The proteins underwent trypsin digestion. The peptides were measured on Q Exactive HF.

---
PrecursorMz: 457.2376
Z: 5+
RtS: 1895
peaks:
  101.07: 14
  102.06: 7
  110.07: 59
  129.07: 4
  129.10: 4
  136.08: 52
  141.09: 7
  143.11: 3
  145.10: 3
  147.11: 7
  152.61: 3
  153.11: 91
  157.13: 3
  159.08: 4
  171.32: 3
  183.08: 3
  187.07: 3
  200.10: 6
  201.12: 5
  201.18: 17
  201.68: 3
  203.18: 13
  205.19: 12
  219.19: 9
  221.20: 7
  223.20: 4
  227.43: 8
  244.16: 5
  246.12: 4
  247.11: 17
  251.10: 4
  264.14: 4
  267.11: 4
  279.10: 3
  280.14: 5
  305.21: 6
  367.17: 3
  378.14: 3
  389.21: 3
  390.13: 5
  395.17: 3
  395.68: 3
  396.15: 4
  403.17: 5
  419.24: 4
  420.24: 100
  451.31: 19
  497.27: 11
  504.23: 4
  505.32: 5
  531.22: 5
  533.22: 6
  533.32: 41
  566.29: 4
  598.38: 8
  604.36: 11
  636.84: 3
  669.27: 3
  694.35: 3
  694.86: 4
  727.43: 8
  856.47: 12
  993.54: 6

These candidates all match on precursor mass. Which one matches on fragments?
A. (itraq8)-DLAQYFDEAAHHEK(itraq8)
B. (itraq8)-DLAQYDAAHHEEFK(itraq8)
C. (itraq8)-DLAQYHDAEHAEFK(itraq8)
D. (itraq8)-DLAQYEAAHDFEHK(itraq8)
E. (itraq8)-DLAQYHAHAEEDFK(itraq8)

Answer: B
Count of matched b and y ions: 5 for A, 11 for B, 7 for C, 5 for D and 6 for E.

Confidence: 0.99
Ion assignments: 451.31 y_1, 598.38 y_2, 727.43 y_3, 856.47 y_4, 993.54 y_5, 497.27 y_5^2+, 636.84 y_8^2+, 694.35 y_9^2+, 420.24 b_1, 533.32 b_2, 604.36 b_3, 159.08 internal-DA-28, 187.07 internal-DA, 200.10 internal-AQ, 251.10 internal-YD-28, 267.11 internal-HE, 279.10 internal-YD, 101.07 Q immonium, 102.06 E immonium, 110.07 H immonium, 136.08 Y immonium, 305.21 intact tag, 694.86 y_9^2+ iso1